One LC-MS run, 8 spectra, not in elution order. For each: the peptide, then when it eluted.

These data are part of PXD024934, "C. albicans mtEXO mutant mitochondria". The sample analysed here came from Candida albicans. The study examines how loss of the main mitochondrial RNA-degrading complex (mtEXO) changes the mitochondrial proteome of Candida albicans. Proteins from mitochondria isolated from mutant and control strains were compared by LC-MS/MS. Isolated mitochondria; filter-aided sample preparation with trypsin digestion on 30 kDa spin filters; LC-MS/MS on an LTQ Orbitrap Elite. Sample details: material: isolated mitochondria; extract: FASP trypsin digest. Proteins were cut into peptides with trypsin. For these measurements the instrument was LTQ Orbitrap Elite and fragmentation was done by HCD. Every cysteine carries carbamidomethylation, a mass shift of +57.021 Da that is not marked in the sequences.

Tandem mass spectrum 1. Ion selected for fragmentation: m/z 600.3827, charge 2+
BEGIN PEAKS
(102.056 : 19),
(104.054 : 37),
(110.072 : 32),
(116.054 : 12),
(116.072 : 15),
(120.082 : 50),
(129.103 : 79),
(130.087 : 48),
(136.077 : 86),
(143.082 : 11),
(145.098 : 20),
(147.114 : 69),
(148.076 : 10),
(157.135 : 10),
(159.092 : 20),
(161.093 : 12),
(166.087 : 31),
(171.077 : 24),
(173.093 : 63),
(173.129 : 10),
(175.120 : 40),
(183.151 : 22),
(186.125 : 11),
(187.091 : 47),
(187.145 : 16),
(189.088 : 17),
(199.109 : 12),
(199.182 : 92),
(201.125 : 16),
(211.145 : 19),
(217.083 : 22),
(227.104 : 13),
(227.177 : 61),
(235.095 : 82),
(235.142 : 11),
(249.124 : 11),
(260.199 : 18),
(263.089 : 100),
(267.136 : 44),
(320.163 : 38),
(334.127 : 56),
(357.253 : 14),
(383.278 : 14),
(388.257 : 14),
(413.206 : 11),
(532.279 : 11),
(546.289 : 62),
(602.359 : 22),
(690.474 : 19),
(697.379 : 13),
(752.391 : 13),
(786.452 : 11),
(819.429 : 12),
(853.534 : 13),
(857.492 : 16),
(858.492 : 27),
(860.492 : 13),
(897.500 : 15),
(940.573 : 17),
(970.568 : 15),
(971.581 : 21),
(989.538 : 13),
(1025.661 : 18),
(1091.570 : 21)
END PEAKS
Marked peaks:
y1 +K	147.114
y2 +L	260.199
b2 +LI	227.177
b3 +R	383.278
b6 +PPI	690.474
b7 +Y	853.534
b8 +S	940.573
y1-H2O	129.103
y1-NH3	130.087
a2	199.182
Imm-Y	136.077
Match: LIRPPIYSLK (firm)
Recorded at 71.2 min

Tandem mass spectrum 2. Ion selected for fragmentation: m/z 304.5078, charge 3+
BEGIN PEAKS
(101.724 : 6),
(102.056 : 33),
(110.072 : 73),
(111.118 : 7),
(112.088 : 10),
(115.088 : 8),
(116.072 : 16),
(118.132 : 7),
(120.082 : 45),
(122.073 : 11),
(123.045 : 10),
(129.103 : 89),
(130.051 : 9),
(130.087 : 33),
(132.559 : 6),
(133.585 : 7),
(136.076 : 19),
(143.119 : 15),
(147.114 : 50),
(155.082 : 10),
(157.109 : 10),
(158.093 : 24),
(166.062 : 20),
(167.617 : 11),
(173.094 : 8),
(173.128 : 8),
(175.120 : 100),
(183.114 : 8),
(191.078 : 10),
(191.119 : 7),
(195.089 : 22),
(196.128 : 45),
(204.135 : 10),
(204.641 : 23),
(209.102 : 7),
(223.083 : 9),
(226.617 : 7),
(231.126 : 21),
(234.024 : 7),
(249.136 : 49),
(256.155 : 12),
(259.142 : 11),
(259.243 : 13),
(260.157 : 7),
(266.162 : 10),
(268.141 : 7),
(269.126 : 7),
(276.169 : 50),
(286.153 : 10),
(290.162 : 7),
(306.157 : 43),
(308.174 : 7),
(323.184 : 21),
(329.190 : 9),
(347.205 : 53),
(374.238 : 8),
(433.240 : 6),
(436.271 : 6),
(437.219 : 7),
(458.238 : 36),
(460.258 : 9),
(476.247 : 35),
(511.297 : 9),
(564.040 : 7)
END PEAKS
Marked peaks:
y1 +R	175.120
y2 +T	276.169
y3 +A	347.205
y4 +E	476.247
b2 +KH	266.162
b2²⁺	133.585
b3 +G	323.184
b4 +I	436.271
y1-H2O	157.109
y1-NH3	158.093
y2-NH3	259.142
y4-H2O	458.238
b2-NH3	249.136
b3-NH3	306.157
internal-AT-H2O	155.082
internal-AT	173.094
internal-HG	195.089
internal-HGI	308.174
internal-HGIE	437.219
Imm-E	102.056
Imm-H	110.072
Imm-R-NH3	112.088
Match: KHGIEATR (firm)
Recorded at 16.4 min

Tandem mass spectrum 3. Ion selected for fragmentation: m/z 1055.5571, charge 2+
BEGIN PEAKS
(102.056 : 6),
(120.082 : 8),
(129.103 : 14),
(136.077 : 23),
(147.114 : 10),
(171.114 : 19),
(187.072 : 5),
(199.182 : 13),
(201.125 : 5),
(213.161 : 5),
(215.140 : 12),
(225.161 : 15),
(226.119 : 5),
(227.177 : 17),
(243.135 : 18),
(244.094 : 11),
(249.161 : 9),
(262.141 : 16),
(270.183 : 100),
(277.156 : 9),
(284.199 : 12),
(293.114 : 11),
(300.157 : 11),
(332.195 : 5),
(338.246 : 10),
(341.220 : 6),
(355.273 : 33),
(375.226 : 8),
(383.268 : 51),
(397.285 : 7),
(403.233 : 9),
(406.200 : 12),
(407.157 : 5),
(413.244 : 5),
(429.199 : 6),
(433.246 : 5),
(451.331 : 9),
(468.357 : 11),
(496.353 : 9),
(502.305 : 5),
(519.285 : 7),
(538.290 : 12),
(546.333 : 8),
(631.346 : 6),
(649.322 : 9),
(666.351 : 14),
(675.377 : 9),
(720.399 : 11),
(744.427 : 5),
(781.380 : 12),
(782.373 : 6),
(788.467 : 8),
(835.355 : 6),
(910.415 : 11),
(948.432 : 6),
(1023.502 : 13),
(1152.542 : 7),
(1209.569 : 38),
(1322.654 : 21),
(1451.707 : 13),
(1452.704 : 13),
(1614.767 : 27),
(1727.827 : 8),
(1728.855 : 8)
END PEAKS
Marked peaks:
y1 +K	147.114
y2 +D	262.141
y3 +I	375.226
y4 +Y	538.290
y5 +Q	666.351
y6 +D	781.380
y7 +E	910.415
y8 +L	1023.502
y9 +E	1152.542
y10 +G	1209.569
y11 +I	1322.654
y12 +E	1451.707
y13 +Y	1614.767
b2 +LG	171.114
b3 +V	270.183
b4 +L	383.268
b5 +I	496.353
b7 +YE	788.467
y1-H2O	129.103
y5-NH3	649.322
a4	355.273
a5	468.357
internal-GE	187.072
internal-LI-CO	199.182
internal-VL	213.161
internal-EI-CO	215.140
internal-LI	227.177
internal-EI	243.135
internal-DQ	244.094
internal-IY-CO	249.161
internal-IY	277.156
internal-YE	293.114
internal-EIG	300.157
internal-IYE	406.200
internal-DQY	407.157
internal-IGEL	413.244
internal-EIGE	429.199
internal-LIYE	519.285
Imm-E	102.056
Imm-Y	136.077
y12 iso1	1452.704
Match: LGVLIYEIGELEDQYIDK (firm)
Recorded at 172.4 min

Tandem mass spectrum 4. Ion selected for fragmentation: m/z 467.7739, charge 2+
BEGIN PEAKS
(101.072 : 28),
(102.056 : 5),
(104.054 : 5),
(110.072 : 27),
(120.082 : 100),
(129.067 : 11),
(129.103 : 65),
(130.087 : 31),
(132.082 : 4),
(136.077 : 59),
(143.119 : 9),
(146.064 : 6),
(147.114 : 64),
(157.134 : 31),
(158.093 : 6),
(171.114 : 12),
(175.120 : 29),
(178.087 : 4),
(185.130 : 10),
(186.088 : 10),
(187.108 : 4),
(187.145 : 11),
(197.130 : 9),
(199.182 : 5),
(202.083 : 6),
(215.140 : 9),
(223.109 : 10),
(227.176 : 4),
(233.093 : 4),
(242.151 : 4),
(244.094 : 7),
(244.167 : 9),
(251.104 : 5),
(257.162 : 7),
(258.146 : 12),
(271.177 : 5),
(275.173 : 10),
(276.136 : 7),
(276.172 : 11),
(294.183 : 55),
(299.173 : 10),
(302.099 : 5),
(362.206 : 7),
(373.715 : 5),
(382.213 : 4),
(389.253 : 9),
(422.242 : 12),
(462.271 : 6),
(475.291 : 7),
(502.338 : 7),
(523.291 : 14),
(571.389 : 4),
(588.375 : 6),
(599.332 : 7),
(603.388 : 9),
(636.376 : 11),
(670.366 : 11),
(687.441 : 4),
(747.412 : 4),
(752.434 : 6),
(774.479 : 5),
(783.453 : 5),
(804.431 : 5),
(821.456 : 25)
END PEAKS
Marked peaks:
y1 +K	147.114
y2 +Q	275.173
y3 +F	422.242
y4 +T	523.291
y5 +L	636.376
y7 +GQ	821.456
b2 +IG	171.114
b3 +Q	299.173
y1-H2O	129.103
y1-NH3	130.087
y2-H2O	257.162
y2-NH3	258.146
y6-NH3	747.412
y6-H2O²⁺	373.715
y7-NH3	804.431
a2	143.119
a3	271.177
Imm-Q	101.072
Imm-F	120.082
Match: IGQLTFQK (firm)
Recorded at 53.1 min

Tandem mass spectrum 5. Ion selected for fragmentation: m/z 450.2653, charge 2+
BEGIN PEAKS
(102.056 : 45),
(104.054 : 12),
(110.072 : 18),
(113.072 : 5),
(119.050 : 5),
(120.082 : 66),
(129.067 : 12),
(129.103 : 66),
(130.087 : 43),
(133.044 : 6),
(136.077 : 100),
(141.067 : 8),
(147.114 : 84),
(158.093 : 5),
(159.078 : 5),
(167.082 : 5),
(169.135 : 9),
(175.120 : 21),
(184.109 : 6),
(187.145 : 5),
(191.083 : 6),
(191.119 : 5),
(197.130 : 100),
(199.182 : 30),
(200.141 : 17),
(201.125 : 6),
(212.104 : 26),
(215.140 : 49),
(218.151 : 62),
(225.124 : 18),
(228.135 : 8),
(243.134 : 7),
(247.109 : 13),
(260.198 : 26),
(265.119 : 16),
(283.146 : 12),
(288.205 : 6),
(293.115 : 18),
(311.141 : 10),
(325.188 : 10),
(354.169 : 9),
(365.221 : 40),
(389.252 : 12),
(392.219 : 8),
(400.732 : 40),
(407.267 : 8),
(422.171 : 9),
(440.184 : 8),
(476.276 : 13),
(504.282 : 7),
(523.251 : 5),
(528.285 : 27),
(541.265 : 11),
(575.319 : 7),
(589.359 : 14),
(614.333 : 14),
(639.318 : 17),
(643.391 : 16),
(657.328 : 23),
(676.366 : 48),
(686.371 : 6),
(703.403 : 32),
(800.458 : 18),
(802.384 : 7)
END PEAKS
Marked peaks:
y1 +K	147.114
y2 +I	260.198
y4 +SE	476.276
y5 +L	589.359
y6 +N	703.403
y7 +P	800.458
y7²⁺	400.732
b2 +VP	197.130
y1-H2O	129.103
y1-NH3	130.087
y6-NH3	686.371
y7-NH3²⁺	392.219
a2	169.135
internal-PNL	325.188
internal-PNLSE	541.265
Imm-E	102.056
Match: VPNLSEIK (firm)
Recorded at 55.9 min

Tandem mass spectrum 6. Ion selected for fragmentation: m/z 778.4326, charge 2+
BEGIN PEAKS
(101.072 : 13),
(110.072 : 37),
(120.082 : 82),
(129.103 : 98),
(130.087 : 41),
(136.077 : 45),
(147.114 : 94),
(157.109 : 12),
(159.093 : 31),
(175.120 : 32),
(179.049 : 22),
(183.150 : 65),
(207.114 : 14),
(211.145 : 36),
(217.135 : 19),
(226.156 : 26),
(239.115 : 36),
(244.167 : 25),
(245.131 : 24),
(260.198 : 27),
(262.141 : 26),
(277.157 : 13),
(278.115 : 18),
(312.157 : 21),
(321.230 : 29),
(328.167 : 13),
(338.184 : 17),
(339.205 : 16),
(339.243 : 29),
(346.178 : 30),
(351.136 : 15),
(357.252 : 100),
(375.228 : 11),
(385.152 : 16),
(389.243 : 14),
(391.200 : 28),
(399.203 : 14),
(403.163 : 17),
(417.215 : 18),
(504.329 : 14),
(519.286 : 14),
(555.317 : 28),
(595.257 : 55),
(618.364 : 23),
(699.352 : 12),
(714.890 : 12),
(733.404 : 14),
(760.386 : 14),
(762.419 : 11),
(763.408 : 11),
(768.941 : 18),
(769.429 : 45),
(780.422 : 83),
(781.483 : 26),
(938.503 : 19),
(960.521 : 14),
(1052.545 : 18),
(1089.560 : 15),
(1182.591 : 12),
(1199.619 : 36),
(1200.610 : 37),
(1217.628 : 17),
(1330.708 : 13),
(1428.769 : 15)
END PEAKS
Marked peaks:
y1 +K	147.114
y2 +L	260.198
y3 +P	357.252
y5 +NF	618.364
y8 +NID	960.521
y9 +E	1089.560
y10 +Q	1217.628
y11 +I	1330.708
b2 +KP	226.156
b3 +I	339.243
b8	938.503
b9 +N	1052.545
b10 +F	1199.619
y1-H2O	129.103
y1-NH3	130.087
b3-H2O	321.230
b10-NH3	1182.591
precursor-H2O²⁺	769.429
internal-PIQ	339.205
Imm-Q	101.072
Imm-F	120.082
Match: KPIQENIDNFPLK (firm)
Recorded at 71.5 min

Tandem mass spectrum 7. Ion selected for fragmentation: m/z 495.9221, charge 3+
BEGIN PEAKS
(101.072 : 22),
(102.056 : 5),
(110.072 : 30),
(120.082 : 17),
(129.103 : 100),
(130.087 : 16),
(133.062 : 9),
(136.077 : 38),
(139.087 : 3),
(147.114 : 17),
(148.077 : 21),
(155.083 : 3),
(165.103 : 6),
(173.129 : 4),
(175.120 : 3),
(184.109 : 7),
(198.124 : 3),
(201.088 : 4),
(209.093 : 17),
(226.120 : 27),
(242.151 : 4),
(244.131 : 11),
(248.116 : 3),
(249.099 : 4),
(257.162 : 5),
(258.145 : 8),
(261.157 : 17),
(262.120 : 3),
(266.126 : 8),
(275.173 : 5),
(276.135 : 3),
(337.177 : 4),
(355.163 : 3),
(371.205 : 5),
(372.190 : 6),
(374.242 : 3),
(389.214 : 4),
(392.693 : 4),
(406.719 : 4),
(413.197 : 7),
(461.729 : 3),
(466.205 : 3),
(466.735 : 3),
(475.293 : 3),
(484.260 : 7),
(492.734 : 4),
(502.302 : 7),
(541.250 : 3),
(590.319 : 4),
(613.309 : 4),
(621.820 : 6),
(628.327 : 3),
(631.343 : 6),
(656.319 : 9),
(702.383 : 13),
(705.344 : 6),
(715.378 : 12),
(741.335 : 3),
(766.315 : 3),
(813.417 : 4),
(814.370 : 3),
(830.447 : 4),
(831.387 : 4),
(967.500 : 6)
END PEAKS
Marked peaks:
y1 +K	147.114
y2 +N	261.157
y3 +Q	389.214
y4 +L	502.302
y5 +E	631.343
y6 +A	702.383
y7 +Q	830.447
y8 +H	967.500
y10²⁺ +FQ	621.820
b2 +DK	244.131
b5 +FQH	656.319
b6²⁺ +Q	392.693
b8²⁺ +AE	492.734
b10²⁺ +LQ	613.309
y1-H2O	129.103
y1-NH3	130.087
y3-H2O	371.205
y3-NH3	372.190
y7-NH3	813.417
y7-H2O²⁺	406.719
b2-H2O	226.120
a5	628.327
internal-FQH	413.197
internal-HQAE	466.205
Imm-Q	101.072
Imm-E	102.056
Imm-H	110.072
Imm-F	120.082
Match: DKFQHQAELQNK (firm)
Recorded at 23.8 min

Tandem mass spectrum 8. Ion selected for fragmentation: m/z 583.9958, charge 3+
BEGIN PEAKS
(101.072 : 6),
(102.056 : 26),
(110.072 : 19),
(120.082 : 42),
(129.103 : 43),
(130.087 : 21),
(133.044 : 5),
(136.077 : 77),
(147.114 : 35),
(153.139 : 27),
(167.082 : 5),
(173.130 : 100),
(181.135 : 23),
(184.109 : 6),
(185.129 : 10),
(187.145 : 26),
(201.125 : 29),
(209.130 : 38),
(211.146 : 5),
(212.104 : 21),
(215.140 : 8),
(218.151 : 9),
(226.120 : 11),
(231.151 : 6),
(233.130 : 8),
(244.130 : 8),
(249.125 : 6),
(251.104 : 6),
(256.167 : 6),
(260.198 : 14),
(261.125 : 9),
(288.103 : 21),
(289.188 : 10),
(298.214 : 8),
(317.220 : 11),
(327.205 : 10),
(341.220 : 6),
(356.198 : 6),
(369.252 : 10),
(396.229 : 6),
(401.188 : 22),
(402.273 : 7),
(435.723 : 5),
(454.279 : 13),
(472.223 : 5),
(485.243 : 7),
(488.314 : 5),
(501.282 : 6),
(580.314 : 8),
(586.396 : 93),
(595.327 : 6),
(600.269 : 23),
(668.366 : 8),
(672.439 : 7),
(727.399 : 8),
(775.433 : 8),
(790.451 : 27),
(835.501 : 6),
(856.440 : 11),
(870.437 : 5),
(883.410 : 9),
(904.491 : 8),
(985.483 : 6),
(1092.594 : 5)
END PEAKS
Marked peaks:
y1 +K	147.114
y2 +L	260.198
y4 +EV	488.314
y6 +AI	672.439
y7 +Y	835.501
y9 +EQ	1092.594
y11²⁺ +DK	668.366
y13²⁺ +TI	775.433
b2 +SL	201.125
y1-H2O	129.103
y1-NH3	130.087
a2	173.130
Imm-Q	101.072
Imm-E	102.056
Imm-Y	136.077
Match: SLTIDKEQYAIEVLK (firm)
Probably mixed in: YPNPLANFTK (2+), giving b2 261.125, b4 472.223, y5 580.314, y7 790.451, y8 904.491
Recorded at 93.0 min